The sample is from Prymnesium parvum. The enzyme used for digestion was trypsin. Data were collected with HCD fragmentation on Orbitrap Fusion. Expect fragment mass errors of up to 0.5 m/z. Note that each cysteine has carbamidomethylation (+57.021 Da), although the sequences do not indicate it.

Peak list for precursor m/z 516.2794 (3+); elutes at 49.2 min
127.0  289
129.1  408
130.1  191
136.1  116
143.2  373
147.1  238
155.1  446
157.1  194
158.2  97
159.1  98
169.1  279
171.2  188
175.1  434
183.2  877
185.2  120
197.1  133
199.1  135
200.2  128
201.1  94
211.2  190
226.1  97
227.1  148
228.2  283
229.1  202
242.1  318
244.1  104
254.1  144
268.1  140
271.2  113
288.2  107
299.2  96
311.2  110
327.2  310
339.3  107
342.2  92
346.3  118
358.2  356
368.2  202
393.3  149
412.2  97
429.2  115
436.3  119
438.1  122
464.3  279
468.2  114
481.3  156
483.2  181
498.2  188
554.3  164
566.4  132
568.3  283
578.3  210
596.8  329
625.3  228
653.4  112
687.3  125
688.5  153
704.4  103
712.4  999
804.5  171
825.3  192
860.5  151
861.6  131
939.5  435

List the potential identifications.
SGPIGPVNISAAHAQK
Confidence: high
Not ruled out: none found

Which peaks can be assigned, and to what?
147.1 = y1, 346.3 = y3, 483.2 = y4, 554.3 = y5, 625.3 = y6, 712.4 = y7, 939.5 = y9, 568.3 = y11++, 596.8 = y12++, 653.4 = y13++, 242.1 = b3, 412.2 = b5, 129.1 = y1-H2O, 127.0 = b2-H2O, 704.4 = b8-H2O, 327.2 = a4

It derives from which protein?
Cysteinyl-tRNA ligase anticodon binding domain-containing protein (AB1Y20_007417, A0AB34IW13), residues 721 to 736.

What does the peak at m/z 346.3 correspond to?
m/z 346.3 is due to y3, that is, the last 3 residues (AQK), charge 1+.

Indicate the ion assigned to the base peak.
The annotation at m/z 712.4 is y7, which stands for the last 7 residues (SAAHAQK), charge 1+.